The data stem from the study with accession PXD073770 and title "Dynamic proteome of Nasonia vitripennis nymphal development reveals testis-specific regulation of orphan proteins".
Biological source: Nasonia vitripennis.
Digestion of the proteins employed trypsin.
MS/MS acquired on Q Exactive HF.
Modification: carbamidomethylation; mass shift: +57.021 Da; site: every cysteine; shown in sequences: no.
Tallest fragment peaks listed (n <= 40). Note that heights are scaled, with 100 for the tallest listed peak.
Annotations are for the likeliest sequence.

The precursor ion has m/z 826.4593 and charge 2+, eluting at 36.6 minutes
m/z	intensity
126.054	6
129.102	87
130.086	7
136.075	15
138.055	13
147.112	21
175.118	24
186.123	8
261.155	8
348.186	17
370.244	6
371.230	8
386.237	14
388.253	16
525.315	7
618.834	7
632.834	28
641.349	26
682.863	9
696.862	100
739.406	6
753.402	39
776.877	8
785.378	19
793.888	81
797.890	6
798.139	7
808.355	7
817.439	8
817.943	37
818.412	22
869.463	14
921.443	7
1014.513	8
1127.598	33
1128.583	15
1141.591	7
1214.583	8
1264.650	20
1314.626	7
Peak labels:
ion	m/z
y1 +K	147.112
y3 +QI	388.253
y4 +H	525.315
y11++	641.349
b9	1014.513
b10 +L	1127.598
b11 +H	1264.650
b11++	632.834
b12++ +Q	696.862
b13++ +I	753.402
y1-H2O	129.102
y1-NH3	130.086
y3-H2O	370.244
y3-NH3	371.230
y13-H2O++	739.406
prec-H2O++	817.439
prec-NH3++	817.943
Call: RTLQEVGTELHQIK [90%]
PTMs: none | Chemical formula: C71H122N22O23 | Theoretical neutral mass: 1650.9053 Da | Mass error: -0.8 ppm | Intensity explained: 58% | Bond coverage: 6 of 13 | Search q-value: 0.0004 | Protein match: Peptidase A1 domain-containing protein (100114169, A0A7M7G1X4) | Position in protein: 32-45 | Order not fixed by the main ion series: R1-L3, Q4-E9